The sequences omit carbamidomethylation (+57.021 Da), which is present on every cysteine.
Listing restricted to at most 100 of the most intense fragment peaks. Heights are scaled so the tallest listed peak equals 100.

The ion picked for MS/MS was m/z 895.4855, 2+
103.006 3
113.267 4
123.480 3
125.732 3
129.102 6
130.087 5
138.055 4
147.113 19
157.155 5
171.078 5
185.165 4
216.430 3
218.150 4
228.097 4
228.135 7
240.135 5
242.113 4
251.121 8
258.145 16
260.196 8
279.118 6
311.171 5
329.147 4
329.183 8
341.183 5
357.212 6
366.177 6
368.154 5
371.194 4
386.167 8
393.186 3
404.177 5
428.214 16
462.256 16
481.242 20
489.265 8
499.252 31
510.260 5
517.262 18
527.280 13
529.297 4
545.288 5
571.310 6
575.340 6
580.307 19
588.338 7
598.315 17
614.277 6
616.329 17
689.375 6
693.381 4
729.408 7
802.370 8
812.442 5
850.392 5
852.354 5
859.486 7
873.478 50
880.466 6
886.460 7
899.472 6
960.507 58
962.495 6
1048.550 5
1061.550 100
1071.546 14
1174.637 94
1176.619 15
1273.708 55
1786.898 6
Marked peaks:
* 147.113 = y1 +K
* 260.196 = y2 +L
* 462.256 = y4 +SD
* 575.340 = y5 +L
* 689.375 = y6 +N
* 873.478 = y8 +PS
* 960.507 = y9 +S
* 1061.550 = y10 +T
* 1174.637 = y11 +I
* 1273.708 = y12 +V
* 404.177 = b5
* 517.262 = b6 +L
* 616.329 = b7 +V
* 729.408 = b8 +I
* 129.102 = y1-H2O
* 130.087 = y1-NH3
* 357.212 = y3-H2O
* 242.113 = b3-H2O
* 329.147 = b4-H2O
* 386.167 = b5-H2O
* 499.252 = b6-H2O
* 598.315 = b7-H2O
* 812.442 = b9-H2O
* 899.472 = b10-H2O
* 489.265 = a6
* 588.338 = a7
* 886.460 = p-H2O(2+)
* 228.135 = int(NL)
* 240.135 = int(SGL-H2O)
* 258.145 = int(SGL)
* 614.277 = int(PSNLSD)
Suggested sequence: ASTSGLVITSPSNLSDLK
Chance of being right: 99%
Calculated monoisotopic mass: 1788.9469 Da; Share of listed intensity explained: 70%; Bonds covered: 11 of 17; Source protein: Endophilin-B1 (SH3GLB1, Q9Y371); Taxon: Homo sapiens

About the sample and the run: The sample derives from Homo sapiens. Experimental condition: material: colorectal tissue, microdissected cells (FFPE); clinical group: cancer. Peptide fragmentation: HCD.